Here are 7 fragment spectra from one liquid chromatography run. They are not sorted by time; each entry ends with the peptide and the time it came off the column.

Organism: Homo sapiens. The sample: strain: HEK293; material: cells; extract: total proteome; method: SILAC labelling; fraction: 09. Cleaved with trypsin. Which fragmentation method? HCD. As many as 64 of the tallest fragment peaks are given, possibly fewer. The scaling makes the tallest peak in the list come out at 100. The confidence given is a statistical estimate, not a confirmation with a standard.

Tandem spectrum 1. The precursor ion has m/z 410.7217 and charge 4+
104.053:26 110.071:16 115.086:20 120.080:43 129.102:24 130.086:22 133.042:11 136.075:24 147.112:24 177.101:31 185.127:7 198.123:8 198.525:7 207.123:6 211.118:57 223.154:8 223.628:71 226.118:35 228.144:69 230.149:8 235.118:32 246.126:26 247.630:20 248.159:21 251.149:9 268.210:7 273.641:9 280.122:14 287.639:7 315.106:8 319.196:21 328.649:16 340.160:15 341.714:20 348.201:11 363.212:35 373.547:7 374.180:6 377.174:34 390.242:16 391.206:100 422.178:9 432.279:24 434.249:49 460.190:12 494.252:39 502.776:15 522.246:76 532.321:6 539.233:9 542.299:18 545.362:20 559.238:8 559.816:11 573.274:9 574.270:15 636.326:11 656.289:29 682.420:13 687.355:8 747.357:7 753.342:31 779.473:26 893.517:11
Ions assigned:
y1 147.112
y2 248.159
y3 319.196
y4 432.279
y5 545.362
y6 682.420
y6^2+ 341.714
y7 779.473
y7^2+ 390.242
y8 893.517
y10^2+ 559.816
y10^3+ 373.547
b2 228.144
b3 391.206
b4 522.246
b6 747.357
b6^2+ 374.180
y1-H2O 129.102
y1-NH3 130.086
y2-H2O 230.149
y9-NH3^2+ 502.776
b2-NH3 211.118
a3 363.212
a4 494.252
int IA 185.127
int PQ-CO 198.123
int PH-CO 207.123
int HI-CO 223.154
int PQ 226.118
int PH 235.118
int HI 251.149
int PQN 340.160
int PHI 348.201
int PHIIA 532.321
int PQNPH 574.270
int PQNPHI 687.355
imm(M) 104.053
imm(H) 110.071
imm(Y) 136.075
First choice: ARYMPQNPHIIATK
How sure: 99%
RT: 24.1 min

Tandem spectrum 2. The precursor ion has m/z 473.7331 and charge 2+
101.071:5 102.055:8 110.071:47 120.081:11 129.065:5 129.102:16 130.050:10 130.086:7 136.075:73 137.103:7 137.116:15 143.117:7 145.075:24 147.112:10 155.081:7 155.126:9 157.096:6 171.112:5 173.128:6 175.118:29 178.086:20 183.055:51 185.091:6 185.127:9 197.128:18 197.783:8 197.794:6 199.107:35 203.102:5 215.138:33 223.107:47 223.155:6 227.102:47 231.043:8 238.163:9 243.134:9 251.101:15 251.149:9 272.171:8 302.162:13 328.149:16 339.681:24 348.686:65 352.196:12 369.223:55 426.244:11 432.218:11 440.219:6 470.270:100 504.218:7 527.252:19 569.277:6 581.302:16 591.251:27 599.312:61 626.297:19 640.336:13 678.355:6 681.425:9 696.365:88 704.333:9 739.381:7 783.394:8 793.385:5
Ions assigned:
y1 175.118
y2 272.171
y3 369.223
y4 470.270
y5 599.312
y6 696.365
y6^2+ 348.686
y7 783.394
b2 251.101
y3-NH3 352.196
y5-H2O 581.302
y6-H2O 678.355
y6-H2O^2+ 339.681
a2 223.107
int SP-CO 157.096
int TP-CO 171.112
int SP 185.091
int TP 199.107
int PE 227.102
int PET 328.149
imm(E) 102.055
imm(Y) 136.075
First choice: YSPETPPR
How sure: 99%
RT: 13.6 min

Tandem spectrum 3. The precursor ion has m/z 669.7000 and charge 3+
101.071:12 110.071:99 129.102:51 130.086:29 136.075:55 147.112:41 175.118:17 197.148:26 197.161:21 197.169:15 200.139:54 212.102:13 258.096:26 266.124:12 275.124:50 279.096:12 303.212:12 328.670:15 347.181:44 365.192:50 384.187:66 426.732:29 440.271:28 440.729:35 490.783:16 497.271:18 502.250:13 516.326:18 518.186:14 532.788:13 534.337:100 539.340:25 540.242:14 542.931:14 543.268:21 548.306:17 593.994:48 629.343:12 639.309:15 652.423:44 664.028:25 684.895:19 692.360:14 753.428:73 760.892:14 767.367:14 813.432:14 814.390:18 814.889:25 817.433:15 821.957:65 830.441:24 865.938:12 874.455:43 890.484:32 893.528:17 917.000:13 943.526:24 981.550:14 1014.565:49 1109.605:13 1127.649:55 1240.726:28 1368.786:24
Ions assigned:
y1 147.112
y7 830.441
y8 943.526
y9 1014.565
y10 1127.649
y11 1240.726
y12 1368.786
y12^2+ 684.895
y13^2+ 753.428
y14^2+ 821.957
y14^3+ 548.306
y15^2+ 890.484
y15^3+ 593.994
b3 365.192
b4 502.250
b5 639.309
b6 767.367
b6^2+ 384.187
b7^2+ 440.729
b8^2+ 497.271
b9^2+ 532.788
b14^2+ 817.433
b15^2+ 874.455
y1-H2O 129.102
y1-NH3 130.086
b3-H2O 347.181
b15-NH3^2+ 865.938
a2 200.139
precursor-NH3^3+ 664.028
int HQ 266.124
int HH 275.124
int HHHQ 540.242
imm(Q) 101.071
imm(H) 110.071
First choice: NIHHHQILAINRGENLK
How sure: 99%
RT: 17.5 min

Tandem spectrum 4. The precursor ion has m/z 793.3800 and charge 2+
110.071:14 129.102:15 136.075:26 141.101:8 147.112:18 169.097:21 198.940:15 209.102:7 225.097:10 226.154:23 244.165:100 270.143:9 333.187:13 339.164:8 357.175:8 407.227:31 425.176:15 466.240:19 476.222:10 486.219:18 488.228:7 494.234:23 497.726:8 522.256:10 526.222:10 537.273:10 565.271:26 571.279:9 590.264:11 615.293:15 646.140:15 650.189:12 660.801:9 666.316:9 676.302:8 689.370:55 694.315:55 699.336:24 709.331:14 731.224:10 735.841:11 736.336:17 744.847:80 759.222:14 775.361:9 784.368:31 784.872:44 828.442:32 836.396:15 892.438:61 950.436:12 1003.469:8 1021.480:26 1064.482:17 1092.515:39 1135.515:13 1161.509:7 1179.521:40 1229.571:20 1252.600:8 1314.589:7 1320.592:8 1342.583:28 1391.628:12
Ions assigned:
y1 147.112
y2 244.165
y3 407.227
y4 522.256
y8 892.438
y9 1021.480
y10 1092.515
y11 1229.571
y11^2+ 615.293
y13^2+ 709.331
y14^2+ 744.847
b2 169.097
b3 270.143
b4 357.175
b5 494.234
b6 565.271
b7 694.315
b12 1179.521
b12^2+ 590.264
b13 1342.583
y1-H2O 129.102
y2-H2O 226.154
y9-H2O 1003.469
y14-H2O^2+ 735.841
y14-NH3^2+ 736.336
b4-H2O 339.164
b5-H2O 476.222
b7-H2O 676.302
b10-H2O^2+ 488.228
b12-H2O 1161.509
a2 141.101
a5 466.240
a6 537.273
a7 666.316
a13 1314.589
precursor-H2O^2+ 784.368
int HA 209.102
int SH 225.097
int SHAE 425.176
int PTTAD 486.219
imm(H) 110.071
imm(Y) 136.075
precursor-H2O^2+ iso1 784.872
First choice: PATSHAEPTTADYPK
How sure: 90%
RT: 15.0 min

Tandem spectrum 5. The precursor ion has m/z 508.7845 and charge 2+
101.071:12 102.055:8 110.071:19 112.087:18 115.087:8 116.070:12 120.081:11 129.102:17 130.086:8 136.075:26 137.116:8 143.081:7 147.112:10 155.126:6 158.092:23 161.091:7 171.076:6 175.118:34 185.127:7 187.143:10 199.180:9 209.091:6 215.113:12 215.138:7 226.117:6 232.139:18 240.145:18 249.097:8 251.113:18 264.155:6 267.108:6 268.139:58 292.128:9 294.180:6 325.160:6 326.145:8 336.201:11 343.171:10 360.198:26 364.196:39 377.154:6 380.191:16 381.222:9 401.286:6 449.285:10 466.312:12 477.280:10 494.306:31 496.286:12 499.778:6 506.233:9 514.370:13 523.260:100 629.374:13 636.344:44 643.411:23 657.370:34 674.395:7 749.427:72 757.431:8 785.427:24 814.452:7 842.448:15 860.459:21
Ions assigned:
y1 175.118
y2 232.139
y3 360.198
y4 523.260
y5 636.344
y6 749.427
b2 268.139
b3 381.222
b4 494.306
b5 657.370
b6 785.427
b7 842.448
y1-NH3 158.092
y2-NH3 215.113
y3-NH3 343.171
y4-NH3 506.233
b2-NH3 251.113
b3-NH3 364.196
b4-NH3 477.280
a2 240.145
a4 466.312
a5 629.374
a6 757.431
a7 814.452
precursor-H2O^2+ 499.778
int YQ 292.128
imm(Q) 101.071
imm(R-NH3) 112.087
imm(Y) 136.075
First choice: [Gln->pyro-Glu]-QRLIYQGR
How sure: 99%
RT: 26.0 min

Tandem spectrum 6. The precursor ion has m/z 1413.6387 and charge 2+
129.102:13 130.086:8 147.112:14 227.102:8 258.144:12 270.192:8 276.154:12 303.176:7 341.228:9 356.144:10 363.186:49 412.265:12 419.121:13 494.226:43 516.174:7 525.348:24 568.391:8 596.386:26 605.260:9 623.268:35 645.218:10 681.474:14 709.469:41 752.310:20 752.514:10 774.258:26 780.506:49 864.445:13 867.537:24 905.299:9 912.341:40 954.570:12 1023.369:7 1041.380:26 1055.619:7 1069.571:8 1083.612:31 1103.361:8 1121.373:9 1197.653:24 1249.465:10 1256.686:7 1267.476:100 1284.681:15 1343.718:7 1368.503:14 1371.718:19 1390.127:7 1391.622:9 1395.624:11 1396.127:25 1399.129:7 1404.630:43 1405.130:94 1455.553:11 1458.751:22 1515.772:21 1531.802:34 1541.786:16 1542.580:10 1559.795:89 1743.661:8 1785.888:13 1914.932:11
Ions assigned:
y1 147.112
y2 276.154
y3 363.186
y4 494.226
y5 623.268
y6 752.310
y7 912.341
y8 1041.380
y10 1267.476
y12 1455.553
y13 1542.580
y15 1743.661
b2 270.192
b3 341.228
b4 412.265
b5 525.348
b6 596.386
b7 709.469
b8 780.506
b9 867.537
b10 954.570
b11 1083.612
b12 1197.653
b13 1284.681
b14 1371.718
b15 1458.751
b16 1559.795
b18 1785.888
b19 1914.932
y1-H2O 129.102
y1-NH3 130.086
y2-H2O 258.144
y5-H2O 605.260
y8-H2O 1023.369
y10-H2O 1249.465
b16-H2O 1541.786
a6 568.391
a7 681.474
a8 752.514
a11 1055.619
a13 1256.686
a14 1343.718
a16 1531.802
precursor-H2O^2+ 1404.630
precursor-NH3^2+ 1405.130
int PE 227.102
int PEE 356.144
int EEC[Carbamidomethyl] 419.121
int PEEC[Carbamidomethyl] 516.174
int PEEC[Carbamidomethyl]E 645.218
int PEEC[Carbamidomethyl]EE 774.258
First choice: RLAALALASSENSSSTPEEC[Carbamidomethyl]EEMSEK
How sure: 99%
RT: 42.7 min

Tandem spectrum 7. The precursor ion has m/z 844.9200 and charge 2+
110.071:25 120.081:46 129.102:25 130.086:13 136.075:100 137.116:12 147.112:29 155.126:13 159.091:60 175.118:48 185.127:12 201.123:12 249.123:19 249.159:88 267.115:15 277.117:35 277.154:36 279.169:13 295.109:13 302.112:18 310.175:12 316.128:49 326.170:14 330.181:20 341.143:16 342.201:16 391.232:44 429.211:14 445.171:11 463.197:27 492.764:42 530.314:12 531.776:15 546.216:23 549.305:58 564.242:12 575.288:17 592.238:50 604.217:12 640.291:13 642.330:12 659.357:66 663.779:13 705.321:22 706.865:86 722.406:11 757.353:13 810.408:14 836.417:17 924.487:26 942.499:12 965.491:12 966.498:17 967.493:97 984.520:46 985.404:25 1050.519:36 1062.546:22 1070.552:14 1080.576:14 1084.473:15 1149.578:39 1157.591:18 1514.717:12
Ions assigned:
y1 175.118
y4 530.314
y5 659.357
y8 984.520
y8^2+ 492.764
y9^2+ 549.305
y11^2+ 706.865
b2 277.117
b3 463.197
b4 592.238
b5 705.321
b12 1514.717
y5-NH3 642.330
y6-NH3 757.353
y8-NH3 967.493
y9-NH3 1080.576
a2 249.123
a4 564.242
int EW 316.128
int PLD 326.170
int WEL 429.211
int EWE 445.171
imm(F) 120.081
imm(W) 159.091
First choice: FEWELPLDEAQRR
How sure: 99%
RT: 58.2 min